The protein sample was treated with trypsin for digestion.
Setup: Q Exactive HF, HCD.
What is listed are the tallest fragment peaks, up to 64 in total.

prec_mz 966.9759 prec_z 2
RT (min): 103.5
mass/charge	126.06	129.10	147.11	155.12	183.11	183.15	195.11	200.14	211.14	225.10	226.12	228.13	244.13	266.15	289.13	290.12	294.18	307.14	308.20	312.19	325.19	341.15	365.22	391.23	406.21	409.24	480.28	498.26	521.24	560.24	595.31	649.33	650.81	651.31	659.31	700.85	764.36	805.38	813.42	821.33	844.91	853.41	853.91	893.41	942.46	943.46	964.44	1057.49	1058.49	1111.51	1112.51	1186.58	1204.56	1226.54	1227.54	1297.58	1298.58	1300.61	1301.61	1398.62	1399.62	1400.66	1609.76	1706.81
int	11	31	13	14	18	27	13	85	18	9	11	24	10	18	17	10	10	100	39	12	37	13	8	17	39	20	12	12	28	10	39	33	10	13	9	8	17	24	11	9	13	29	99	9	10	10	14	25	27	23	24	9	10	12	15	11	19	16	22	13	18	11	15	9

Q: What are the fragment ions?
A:
ion	m/z
y1	147.11
y2	307.14
y3	406.21
y4	521.24
y5	649.33
y6	764.36
y7	893.41
y8	964.44
y9	1111.51
y10	1226.54
y11	1297.58
y12	1398.62
y15++	853.41
b2	228.13
b3	325.19
y1-H2O	129.10
y2-H2O	289.13
y2-NH3	290.12
a2	200.14
LP-CO internal	183.15
PP internal	195.11
LP internal	211.14
DK internal	244.13
PLT-H2O internal	294.18
LPP internal	308.20
PLT internal	312.19
PPLT internal	409.24
PPLTA internal	480.28
PLTAD internal	498.26
PPLTAD internal	595.31
y9 iso1	1112.51
y10 iso1	1227.54
y12 iso1	1399.62

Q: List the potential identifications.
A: NLPPLTADFAEDKDVC[Carbamidomethyl]K (prob. 99%)

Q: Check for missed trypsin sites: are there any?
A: Yes; the enzyme missed 1, after K13.

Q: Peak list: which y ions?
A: y1, y2, y3, y4, y5, y6, y7, y8, y9, y10, y11, y12 and y15.

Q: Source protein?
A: Albumin (ALB, P02769, Bos taurus), residues 324 to 340.

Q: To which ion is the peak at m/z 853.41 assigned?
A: Peak at m/z 853.41, assigned y15++: the last 15 residues (PPLTADFAEDKDVCK), charge 2+.